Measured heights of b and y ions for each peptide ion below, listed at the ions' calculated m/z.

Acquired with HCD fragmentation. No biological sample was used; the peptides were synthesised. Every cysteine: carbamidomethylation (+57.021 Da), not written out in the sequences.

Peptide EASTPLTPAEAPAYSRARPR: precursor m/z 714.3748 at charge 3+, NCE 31
175.119 0.03 [y1+]
201.087 0.10 [b2+]
272.172 0.05 [y2+]
288.119 0.04 [b3+]
389.167 0.01 [b4+]
499.310 0.01 [y4+]
537.302 0.03 [y9++]
572.820 0.13 [y10++]
637.342 0.04 [y11++]
672.860 0.06 [y12++]
721.387 1.00 [y13++]
771.910 0.33 [y14++]
828.452 0.11 [y15++]
876.979 0.75 [y16++]
905.506 0.01 [y7+]
927.503 0.04 [y17++]
971.019 0.07 [y18++]

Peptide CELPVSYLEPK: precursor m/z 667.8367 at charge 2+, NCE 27
147.113 0.02 [y1+]
244.166 0.15 [y2+]
290.081 0.88 [b2+]
373.208 0.03 [y3+]
403.165 0.46 [b3+]
466.758 0.13 [y8++]
486.292 0.03 [y4+]
500.217 0.01 [b4+]
523.300 0.07 [y9++]
599.286 0.01 [b5+]
649.356 0.03 [y5+]
736.388 0.11 [y6+]
835.456 0.05 [y7+]
932.509 1.00 [y8+]
1045.593 0.22 [y9+]
1091.508 0.02 [b9+]
1174.635 0.02 [y10+]

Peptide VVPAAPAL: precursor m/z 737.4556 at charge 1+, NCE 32
199.144 0.04 [b2+]
203.139 0.04 [y2+]
296.197 0.04 [b3+]
300.192 1.00 [y3+]
367.234 0.05 [b4+]
371.229 0.21 [y4+]
438.271 0.13 [b5+]
535.324 0.01 [b6+]
539.319 0.43 [y6+]
638.387 0.01 [y7+]

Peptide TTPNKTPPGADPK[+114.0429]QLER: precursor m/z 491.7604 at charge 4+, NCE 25
203.103 0.28 [b2+]
304.162 0.03 [y2+]
417.246 0.06 [y3+]
441.233 0.27 [y11+++]
442.751 0.67 [y6++]
500.265 0.05 [y7++]
542.293 0.01 [b5+]
545.304 0.12 [y4+]
555.629 0.01 [y14+++]
564.294 0.02 [y9++]
587.980 1.00 [y15+++]
612.820 0.23 [y10++]
643.341 0.05 [b6+]
661.347 0.20 [y11++]
711.870 0.03 [y12++]
775.918 0.04 [y13++]
787.442 0.01 [y5+]
832.939 0.02 [y14++]
884.495 0.11 [y6+]
999.522 0.01 [y7+]